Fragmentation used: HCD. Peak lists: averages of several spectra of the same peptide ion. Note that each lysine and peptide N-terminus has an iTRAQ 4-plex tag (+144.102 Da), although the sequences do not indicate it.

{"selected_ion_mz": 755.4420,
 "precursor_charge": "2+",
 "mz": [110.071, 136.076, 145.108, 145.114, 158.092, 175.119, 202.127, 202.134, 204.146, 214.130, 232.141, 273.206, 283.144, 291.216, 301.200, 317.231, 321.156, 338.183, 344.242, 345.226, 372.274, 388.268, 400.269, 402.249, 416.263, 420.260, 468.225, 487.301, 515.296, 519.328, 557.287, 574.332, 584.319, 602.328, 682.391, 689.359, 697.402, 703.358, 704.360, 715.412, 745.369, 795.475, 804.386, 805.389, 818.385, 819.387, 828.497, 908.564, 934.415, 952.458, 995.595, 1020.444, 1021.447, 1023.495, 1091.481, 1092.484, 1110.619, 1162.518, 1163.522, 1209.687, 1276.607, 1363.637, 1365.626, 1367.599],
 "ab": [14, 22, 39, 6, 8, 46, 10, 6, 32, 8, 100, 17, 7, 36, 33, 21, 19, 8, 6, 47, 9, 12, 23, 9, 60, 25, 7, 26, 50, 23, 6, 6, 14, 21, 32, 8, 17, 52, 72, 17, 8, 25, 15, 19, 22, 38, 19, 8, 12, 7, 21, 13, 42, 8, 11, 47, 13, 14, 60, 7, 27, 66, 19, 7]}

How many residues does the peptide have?
11 amino acid residues.

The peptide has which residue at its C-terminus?
It is lysine (K).

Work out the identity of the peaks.
291.22 y1 +K
420.26 y2 +E
519.33 y3 +V
682.39 y4 +Y
795.48 y5 +I
908.56 y6 +I
995.60 y7 +S
1110.62 y8 +D
1209.69 y9 +V
202.13 b1 +G
301.20 b2 +V
400.27 b3 +V
515.30 b4 +D
602.33 b5 +S
715.41 b6 +I
828.50 b7 +I
402.25 y2-H2O
584.32 b5-H2O
697.40 b6-H2O
273.21 a2
372.27 a3
487.30 a4
574.33 a5
136.08 imm. Y
145.11 tag ion

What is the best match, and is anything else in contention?
GVVDSIIYVEK - very high, 99%

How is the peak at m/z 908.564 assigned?
mz=908.564; ion=y6; description=the last 6 residues (IIYVEK), charge 1+

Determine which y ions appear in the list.
y1, y2, y3, y4, y5, y6, y7, y8 and y9.

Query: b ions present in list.
b1, b2, b3, b4, b5, b6 and b7.